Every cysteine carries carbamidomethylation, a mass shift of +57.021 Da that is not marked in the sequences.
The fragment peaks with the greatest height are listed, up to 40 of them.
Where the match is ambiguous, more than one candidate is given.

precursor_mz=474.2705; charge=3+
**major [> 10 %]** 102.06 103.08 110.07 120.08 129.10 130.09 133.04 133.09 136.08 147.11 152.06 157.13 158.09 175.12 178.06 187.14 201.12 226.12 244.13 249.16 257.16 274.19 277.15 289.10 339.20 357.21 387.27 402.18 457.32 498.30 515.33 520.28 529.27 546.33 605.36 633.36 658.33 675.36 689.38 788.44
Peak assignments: 175.12 (y1), 274.19 (y2), 387.27 (y3), 515.33 (y4), 675.36 (y5), 788.44 (y6), 244.13 (b2), 357.21 (b3), 520.28 (b4), 633.36 (b5), 158.09 (y1-17), 257.16 (y2-17), 498.30 (y4-17), 658.33 (y5-17), 226.12 (b2-18), 339.20 (b3-18), 605.36 (a5), 249.16 (int(IY-28)), 277.15 (int(IY)), 289.10 (int(CQ)), 402.18 (int(ICQ)), 133.04 (C(cam) immonium), 136.08 (Y immonium)
Best candidate: DKIYLICQIVR (prob. 0.99)
Error: -0.8 ppm; Share of listed intensity explained: 66%; Neutral mass: 1419.790 Da; Order not shown by the fragments: D1-K2

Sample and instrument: Sample source (organism): Homo sapiens. Sample details: material: peripheral blood mononuclear cells; treatment: inflammatory stimulation plus dexamethasone; extract: nuclear proteins; method: Q Exactive LC-MS/MS. Protease for the digest: trypsin. Which fragmentation method? HCD.